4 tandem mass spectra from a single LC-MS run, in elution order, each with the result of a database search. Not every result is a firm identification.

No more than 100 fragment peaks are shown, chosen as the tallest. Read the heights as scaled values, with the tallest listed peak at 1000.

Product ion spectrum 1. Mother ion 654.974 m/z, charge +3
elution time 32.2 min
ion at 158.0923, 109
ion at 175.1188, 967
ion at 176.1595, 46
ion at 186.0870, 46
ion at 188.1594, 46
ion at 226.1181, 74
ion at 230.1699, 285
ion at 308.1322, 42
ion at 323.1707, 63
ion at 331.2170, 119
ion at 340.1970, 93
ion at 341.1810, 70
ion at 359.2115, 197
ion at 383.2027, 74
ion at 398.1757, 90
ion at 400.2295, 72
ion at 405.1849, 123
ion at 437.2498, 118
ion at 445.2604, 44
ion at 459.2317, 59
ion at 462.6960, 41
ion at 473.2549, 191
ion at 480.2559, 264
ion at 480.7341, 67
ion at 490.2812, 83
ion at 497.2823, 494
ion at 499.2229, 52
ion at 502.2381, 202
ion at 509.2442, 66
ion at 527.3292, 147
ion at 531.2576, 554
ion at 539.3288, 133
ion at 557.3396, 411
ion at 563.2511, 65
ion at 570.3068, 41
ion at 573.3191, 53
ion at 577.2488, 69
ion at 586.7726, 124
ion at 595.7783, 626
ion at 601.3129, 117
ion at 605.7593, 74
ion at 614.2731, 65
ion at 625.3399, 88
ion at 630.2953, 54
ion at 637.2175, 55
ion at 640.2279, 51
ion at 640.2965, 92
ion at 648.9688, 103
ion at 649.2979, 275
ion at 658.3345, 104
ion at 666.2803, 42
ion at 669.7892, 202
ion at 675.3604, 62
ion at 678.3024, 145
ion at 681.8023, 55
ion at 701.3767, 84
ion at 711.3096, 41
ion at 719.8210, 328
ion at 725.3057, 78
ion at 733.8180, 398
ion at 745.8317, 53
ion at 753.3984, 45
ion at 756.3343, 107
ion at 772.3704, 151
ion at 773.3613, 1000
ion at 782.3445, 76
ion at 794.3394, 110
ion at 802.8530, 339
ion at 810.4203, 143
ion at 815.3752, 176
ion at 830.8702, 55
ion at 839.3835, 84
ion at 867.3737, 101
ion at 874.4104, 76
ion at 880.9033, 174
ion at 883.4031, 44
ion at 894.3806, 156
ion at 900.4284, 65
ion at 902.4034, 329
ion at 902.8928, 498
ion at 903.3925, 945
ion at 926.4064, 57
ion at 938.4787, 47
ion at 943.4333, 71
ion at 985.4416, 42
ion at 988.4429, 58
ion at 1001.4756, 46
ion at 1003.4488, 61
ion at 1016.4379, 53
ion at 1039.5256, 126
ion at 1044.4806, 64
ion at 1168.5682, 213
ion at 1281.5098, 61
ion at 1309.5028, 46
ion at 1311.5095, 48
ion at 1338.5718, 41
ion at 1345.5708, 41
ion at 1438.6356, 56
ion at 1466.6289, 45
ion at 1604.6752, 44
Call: unidentified
Observed mass: 1961.900 Da

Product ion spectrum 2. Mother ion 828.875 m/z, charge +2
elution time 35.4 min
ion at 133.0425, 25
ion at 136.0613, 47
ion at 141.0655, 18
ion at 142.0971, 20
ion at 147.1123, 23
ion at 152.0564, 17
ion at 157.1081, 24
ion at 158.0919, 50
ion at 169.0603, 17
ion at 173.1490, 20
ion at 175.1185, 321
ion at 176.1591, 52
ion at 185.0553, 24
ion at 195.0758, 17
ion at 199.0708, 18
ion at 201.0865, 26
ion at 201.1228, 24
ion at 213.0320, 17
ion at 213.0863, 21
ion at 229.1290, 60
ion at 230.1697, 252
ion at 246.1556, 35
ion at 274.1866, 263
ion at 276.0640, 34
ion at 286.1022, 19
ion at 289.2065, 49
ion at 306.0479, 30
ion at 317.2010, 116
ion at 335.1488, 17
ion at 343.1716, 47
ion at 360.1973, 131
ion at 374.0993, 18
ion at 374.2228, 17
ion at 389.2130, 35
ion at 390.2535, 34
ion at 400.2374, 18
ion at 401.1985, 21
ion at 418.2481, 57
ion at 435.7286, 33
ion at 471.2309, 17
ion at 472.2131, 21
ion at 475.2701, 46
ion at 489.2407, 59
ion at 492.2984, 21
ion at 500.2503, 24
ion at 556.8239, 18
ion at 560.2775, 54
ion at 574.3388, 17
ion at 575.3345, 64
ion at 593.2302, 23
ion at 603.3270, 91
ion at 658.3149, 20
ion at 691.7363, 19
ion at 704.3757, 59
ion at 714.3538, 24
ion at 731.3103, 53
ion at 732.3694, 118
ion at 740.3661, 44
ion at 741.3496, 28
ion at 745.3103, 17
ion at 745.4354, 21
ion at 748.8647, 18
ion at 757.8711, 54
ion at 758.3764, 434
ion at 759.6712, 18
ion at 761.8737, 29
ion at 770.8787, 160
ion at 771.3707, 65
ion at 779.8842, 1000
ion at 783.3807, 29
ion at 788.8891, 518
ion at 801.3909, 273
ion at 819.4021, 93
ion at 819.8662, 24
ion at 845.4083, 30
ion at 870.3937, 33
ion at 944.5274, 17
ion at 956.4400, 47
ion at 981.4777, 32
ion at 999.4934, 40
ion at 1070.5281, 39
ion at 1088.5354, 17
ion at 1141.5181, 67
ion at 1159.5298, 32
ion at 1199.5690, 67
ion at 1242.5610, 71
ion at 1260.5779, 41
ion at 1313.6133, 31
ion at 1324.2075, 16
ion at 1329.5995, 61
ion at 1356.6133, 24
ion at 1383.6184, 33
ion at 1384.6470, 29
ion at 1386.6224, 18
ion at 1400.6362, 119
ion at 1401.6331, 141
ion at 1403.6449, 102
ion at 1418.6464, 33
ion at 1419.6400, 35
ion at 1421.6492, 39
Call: (tmt)-STGQES(ph)PTAENAR
Reliability: high
Competing matches: nothing close
Chemical formula: C60[13C]4H107N19[15N]O29P | Taxon: Homo sapiens | Observed mass: 1655.735 Da
Peak labels:
- 157.11: y1-H2O
- 158.09: y1-NH3
- 175.12: y1
- 201.09: int(AE)
- 229.13: y2-NH3
- 230.17: whole tag
- 246.16: y2
- 289.21: a1
- 317.20: b1
- 343.17: y3-NH3
- 360.20: y3
- 390.25: a2
- 400.24: b2-H2O
- 418.25: b2
- 471.23: y4-H2O
- 472.21: y4-NH3
- 475.27: b3
- 489.24: y4
- 560.28: y5
- 575.33: a4
- 603.33: b4
- 704.38: a5
- 714.35: b5-H2O
- 732.37: b5
- 740.37: y7-H2O
- 741.35: y7-NH3
- 758.38: y7
- 779.88: precursor-H3PO4 2+
- 801.39: b6-H3PO4
- 819.87: precursor-H2O 2+
- 956.44: y9-H3PO4
- 999.49: b8-H3PO4
- 1070.53: b9-H3PO4
- 1141.52: y11-H3PO4
- 1199.57: b10-H3PO4
- 1242.56: y12-H3PO4
- 1313.61: b11-H3PO4
- 1384.65: b12-H3PO4

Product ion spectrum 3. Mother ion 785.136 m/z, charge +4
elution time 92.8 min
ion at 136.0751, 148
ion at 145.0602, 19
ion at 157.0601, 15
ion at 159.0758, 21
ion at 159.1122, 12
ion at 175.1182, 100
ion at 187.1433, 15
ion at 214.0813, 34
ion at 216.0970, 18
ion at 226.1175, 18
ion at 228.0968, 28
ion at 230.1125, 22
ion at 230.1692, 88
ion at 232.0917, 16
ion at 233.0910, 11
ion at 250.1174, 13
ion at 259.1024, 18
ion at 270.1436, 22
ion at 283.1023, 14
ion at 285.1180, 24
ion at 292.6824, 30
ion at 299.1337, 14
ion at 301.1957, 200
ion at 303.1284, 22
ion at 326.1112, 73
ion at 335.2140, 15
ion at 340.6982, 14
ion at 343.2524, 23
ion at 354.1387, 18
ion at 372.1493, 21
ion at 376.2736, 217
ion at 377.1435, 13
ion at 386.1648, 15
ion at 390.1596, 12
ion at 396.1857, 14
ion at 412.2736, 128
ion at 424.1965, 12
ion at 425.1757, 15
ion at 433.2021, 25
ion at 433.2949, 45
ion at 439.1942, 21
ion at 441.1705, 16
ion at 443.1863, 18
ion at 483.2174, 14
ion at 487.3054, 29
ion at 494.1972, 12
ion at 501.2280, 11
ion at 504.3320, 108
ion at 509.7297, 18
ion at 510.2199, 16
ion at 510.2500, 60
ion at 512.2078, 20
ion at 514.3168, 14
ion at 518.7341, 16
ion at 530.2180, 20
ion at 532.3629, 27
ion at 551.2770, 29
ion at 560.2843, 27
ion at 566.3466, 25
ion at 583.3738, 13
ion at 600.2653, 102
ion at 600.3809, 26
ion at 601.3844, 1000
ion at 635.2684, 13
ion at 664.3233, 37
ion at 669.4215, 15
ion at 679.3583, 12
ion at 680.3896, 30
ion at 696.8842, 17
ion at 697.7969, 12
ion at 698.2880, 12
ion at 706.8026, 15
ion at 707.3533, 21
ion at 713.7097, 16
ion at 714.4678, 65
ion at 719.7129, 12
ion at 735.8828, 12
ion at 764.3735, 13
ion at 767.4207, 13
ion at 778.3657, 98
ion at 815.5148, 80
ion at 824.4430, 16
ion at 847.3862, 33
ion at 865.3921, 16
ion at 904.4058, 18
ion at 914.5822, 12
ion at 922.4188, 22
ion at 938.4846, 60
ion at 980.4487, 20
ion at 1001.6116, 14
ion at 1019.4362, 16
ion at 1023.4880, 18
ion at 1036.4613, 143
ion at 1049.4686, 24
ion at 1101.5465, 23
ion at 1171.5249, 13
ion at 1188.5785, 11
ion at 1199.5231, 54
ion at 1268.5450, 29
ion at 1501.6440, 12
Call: (tmt)-LS(ph)PGNSGNYSSGASSASASGSSVTIPQK(tmt) with an M+1 precursor
Reliability: high
Competing matches: nothing close
Chemical formula: C122[13C]8H213N34[15N]2O51P | Taxon: Homo sapiens | Observed mass: 3136.515 Da (M+1 peak)
Peak labels:
- 136.08: imm Y
- 145.06: int(SG)
- 159.08: int(AS)
- 214.08: int(SSG-H2O)
- 216.10: int(SGA)
- 226.12: int(PQ)
- 230.11: int(ASA)
- 230.17: whole tag
- 232.09: int(SSG)
- 259.10: int(GNS)
- 292.68: y3-NH3 2+
- 301.20: y3 2+
- 303.13: int(SSGA)
- 343.25: b1
- 376.27: y1
- 412.27: b2-H3PO4
- 487.31: y2-NH3
- 504.33: y2
- 510.25: b2
- 566.35: b4-H3PO4
- 583.37: y3-H2O
- 601.38: y3
- 664.32: b4
- 680.39: b5-H3PO4
- 714.47: y4
- 767.42: b6-H3PO4
- 778.37: b5
- 815.51: y5
- 824.44: b7-H3PO4
- 847.39: b6-H2O
- 865.39: b6
- 904.41: b7-H2O
- 914.58: y6
- 922.42: b7
- 938.48: b8-H3PO4
- 1001.61: y7
- 1019.44: b8-NH3
- 1036.46: b8
- 1101.55: b9-H3PO4
- 1171.52: a9
- 1188.58: b10-H3PO4
- 1199.52: b9
- 1268.55: b10-H2O
- 1501.64: b13

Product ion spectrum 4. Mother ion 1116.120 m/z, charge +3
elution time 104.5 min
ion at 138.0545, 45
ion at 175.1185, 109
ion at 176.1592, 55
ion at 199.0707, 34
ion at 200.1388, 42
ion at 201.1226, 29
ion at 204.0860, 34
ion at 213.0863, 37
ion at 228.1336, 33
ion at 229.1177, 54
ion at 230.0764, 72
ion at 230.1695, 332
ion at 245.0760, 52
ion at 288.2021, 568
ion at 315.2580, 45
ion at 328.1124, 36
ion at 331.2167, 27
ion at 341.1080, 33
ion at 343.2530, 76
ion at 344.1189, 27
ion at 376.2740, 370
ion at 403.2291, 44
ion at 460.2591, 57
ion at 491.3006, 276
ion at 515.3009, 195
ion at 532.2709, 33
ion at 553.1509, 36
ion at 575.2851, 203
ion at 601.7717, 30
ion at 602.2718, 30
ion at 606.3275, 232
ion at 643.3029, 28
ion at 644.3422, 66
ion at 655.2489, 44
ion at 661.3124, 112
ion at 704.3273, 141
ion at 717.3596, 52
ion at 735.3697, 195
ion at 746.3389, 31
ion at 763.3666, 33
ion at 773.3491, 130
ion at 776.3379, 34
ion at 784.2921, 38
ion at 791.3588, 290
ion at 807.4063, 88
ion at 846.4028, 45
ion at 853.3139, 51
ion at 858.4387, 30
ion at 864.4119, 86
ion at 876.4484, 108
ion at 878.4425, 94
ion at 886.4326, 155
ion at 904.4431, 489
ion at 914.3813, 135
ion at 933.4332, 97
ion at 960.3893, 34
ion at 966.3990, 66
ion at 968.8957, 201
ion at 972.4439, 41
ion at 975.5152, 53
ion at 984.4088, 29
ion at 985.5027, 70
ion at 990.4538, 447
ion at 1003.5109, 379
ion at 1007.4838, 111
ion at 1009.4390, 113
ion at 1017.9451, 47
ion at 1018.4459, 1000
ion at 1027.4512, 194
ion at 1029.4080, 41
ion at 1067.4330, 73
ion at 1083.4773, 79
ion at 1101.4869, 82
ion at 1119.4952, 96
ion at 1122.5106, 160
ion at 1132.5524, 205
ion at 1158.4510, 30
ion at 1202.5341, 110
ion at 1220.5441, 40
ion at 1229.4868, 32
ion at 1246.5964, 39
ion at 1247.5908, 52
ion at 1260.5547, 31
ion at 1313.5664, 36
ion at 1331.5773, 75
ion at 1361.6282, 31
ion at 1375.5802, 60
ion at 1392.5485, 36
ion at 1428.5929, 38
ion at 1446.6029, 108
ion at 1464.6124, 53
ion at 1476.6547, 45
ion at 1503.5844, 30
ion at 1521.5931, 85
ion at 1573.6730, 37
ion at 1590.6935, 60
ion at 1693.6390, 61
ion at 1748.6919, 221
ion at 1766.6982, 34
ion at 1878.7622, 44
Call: (tmt)-TEDESLVENN(deam)DNIDET(ph)EGS(ph)EEDDK(tmt) with an M+1 precursor
Reliability: low
Competing matches: (tmt)-TEDESLVEN(deam)NDNIDET(ph)EGS(ph)EEDDK(tmt) with an M+1 precursor, very low
Taxon: Homo sapiens | Observed mass: 3345.338 Da (M+1 peak)
Peak labels (first sequence):
- 230.17: whole tag
- 331.22: b1
- 376.27: y1
- 460.26: b2
- 491.30: y2
- 575.29: b3
- 606.33: y3
- 704.33: b4
- 717.36: y4-H2O
- 735.37: y4
- 763.37: a5
- 773.35: b5-H2O
- 791.36: b5
- 846.40: y5-H2O
- 864.41: y5
- 876.45: a6
- 886.43: b6-H2O
- 904.44: b6
- 933.43: y6-H3PO4
- 975.52: a7
- 985.50: b7-H2O
- 990.45: y7-H3PO4
- 1003.51: b7
- 1119.50: y8-H3PO4
- 1132.55: b8
- 1246.60: b9
- 1247.59: b9 13C
- 1361.63: b10
- 1476.65: b11
- 1573.67: b12-NH3
- 1590.69: b12

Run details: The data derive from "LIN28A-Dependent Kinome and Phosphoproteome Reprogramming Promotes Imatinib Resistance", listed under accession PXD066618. Sample species: Homo sapiens. Sample conditions: material: cells; medium: IMDM with GlutaMAX and 10% fetal bovine serum; extract: pSer/pThr phosphopeptides (Ti4+-IMAC). Digested with trypsin. MS instrument: Q Exactive Plus | fragmentation: HCD.